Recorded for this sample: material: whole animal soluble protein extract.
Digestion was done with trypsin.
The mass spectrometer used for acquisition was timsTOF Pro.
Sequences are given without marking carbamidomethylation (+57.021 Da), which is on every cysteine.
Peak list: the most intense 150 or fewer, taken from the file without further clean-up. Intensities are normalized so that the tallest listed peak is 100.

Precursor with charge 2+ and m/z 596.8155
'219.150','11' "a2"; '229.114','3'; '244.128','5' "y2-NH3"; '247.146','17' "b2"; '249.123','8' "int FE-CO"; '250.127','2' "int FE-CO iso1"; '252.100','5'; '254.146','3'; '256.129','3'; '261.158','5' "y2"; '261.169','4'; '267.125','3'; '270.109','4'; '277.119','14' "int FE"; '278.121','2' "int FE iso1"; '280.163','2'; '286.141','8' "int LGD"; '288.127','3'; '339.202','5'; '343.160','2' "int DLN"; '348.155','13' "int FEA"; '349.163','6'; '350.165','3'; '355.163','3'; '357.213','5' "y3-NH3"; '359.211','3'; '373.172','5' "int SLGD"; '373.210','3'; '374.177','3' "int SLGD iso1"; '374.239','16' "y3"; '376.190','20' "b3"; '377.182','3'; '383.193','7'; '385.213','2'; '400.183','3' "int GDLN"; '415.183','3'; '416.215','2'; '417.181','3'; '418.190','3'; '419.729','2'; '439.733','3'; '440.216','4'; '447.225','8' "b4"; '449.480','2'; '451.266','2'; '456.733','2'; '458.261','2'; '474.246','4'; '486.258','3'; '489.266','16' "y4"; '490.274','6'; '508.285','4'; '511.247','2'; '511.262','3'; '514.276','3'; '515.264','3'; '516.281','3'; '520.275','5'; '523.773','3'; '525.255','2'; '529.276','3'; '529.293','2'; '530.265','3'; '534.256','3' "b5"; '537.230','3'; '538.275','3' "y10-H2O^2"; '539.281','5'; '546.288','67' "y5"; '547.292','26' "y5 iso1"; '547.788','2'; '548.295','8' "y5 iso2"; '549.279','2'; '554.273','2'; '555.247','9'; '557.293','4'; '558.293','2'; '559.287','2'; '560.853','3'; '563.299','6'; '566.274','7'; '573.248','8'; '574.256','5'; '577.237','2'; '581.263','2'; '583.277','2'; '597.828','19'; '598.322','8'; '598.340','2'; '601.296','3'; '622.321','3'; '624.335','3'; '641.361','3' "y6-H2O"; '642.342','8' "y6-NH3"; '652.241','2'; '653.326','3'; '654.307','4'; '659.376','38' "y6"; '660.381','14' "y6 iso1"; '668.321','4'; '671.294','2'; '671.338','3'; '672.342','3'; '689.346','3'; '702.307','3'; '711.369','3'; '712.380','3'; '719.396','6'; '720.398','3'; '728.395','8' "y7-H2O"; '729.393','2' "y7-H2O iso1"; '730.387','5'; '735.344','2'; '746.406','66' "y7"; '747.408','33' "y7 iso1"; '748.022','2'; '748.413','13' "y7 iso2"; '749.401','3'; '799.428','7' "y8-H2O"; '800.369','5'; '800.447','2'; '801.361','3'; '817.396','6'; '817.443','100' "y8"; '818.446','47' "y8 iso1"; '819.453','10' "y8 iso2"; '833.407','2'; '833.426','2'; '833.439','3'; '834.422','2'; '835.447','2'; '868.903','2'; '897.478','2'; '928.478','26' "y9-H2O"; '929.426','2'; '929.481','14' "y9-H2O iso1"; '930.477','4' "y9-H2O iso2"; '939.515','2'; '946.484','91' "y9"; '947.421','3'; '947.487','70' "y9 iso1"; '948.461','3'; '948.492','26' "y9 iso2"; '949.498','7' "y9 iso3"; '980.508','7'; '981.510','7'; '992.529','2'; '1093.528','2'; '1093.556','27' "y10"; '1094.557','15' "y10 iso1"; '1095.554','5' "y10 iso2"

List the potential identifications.
- VFEASLGDLNK (0.99)

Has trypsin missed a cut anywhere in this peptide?
The peptide contains none.

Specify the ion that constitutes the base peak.
The peak at m/z 817.443 comes from y8, that is, the last 8 residues (ASLGDLNK), charge 1+.

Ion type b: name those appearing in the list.
b2, b3, b4 and b5.